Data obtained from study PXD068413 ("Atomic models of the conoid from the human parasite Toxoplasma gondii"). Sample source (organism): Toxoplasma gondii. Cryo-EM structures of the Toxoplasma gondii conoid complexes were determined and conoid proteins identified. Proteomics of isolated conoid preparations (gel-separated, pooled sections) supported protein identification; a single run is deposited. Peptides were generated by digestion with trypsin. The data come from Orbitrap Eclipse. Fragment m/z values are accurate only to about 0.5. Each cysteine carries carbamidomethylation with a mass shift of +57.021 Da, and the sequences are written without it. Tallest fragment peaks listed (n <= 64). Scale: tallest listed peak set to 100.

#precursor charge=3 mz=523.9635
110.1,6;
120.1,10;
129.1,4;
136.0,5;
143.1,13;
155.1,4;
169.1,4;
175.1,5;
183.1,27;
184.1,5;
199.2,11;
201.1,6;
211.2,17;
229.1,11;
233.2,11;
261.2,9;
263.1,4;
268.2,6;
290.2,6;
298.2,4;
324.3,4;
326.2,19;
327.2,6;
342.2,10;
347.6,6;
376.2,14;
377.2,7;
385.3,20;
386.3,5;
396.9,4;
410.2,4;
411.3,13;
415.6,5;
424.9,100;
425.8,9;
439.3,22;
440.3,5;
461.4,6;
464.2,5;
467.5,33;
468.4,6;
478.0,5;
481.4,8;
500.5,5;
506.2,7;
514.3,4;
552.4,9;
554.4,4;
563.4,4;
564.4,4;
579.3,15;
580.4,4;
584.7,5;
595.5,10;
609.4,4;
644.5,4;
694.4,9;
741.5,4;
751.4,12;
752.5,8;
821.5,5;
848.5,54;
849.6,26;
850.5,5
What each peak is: immonium H (110.1), a2+ (143.1), y1+ (175.1), b3+ (268.2), y5++ (290.2), y7++ (376.2), y3+ (385.3), y3+ isotope (386.3), y8++ (424.9), y13+++ (467.5), y9++ (481.4), y5+ (579.3), y5+ isotope (580.4), y11++ (595.5), b6+ (609.4), y6+ (694.4), y7+ (751.4), y8+ (848.5), y8+ isotope (849.6)
Sequences that fit: {"GLPLDLIPGDGHPLR": "99%"}
PTMs: none
Molecular formula: C71H116N20O20
Monoisotopic mass: 1568.8675 Da
Precursor error: +0.8 ppm
Explained intensity: 51%
Bonds covered: 10 of 14
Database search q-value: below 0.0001
Source protein: Kinesin motor domain-containing protein (TGME49_267370, S8EYX5)
Residues: 1853-1867
Taxon: Toxoplasma gondii
Measured neutral mass: 1568.869 Da
Residues whose order the peaks leave open: G1-L2, D5-L6, G11-H12, P13-L14